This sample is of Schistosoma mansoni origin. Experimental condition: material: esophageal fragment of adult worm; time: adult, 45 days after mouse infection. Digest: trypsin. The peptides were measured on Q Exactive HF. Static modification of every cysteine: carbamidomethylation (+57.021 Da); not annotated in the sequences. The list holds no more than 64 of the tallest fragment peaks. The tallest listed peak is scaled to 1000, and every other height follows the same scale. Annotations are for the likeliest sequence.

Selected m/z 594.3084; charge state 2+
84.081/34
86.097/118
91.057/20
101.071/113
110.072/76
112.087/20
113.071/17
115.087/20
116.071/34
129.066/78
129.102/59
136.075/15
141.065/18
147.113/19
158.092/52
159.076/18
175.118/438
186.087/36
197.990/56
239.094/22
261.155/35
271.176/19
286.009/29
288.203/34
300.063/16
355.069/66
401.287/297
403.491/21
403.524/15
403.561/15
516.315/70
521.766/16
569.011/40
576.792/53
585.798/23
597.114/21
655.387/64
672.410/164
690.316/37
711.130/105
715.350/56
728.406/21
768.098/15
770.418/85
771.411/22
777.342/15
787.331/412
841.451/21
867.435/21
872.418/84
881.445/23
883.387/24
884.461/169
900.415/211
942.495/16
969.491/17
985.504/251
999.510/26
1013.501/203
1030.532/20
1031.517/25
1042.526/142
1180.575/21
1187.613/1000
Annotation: 175.118 -> y1 +R, 288.203 -> y2 +I, 401.287 -> y3 +L, 516.315 -> y4 +D, 672.410 -> y5 +R, 129.066 -> b2 +GA, 186.087 -> b3 +G, 787.331 -> b8, 900.415 -> b9 +L, 1013.501 -> b10 +I, 271.176 -> y2-NH3, 655.387 -> y5-NH3, 770.418 -> y6-NH3, 884.461 -> y7-NH3, 985.504 -> y8-NH3, 1042.526 -> y9-NH3, 521.766 -> y9-NH3^2, 883.387 -> b9-NH3, 101.071 -> a2, 158.092 -> a3, 872.418 -> a9, 585.798 -> parent-NH3^2, 1187.613 -> parent, 141.065 -> internal GT-H2O, 159.076 -> internal GT, 86.097 -> imm L/I, 112.087 -> imm R-NH3
Assignment: GAGTNDRDLIR
Match confidence: secure, 99%
Runners-up: none
Elemental formula: C47H82N18O18; Monoisotopic mass: 1186.6054 Da; Mass error: -2.7 ppm; Intensity explained: 78%; Bond coverage: 7 of 10; Species: Schistosoma mansoni; Order not shown by the fragments: G1-A2, T4-D6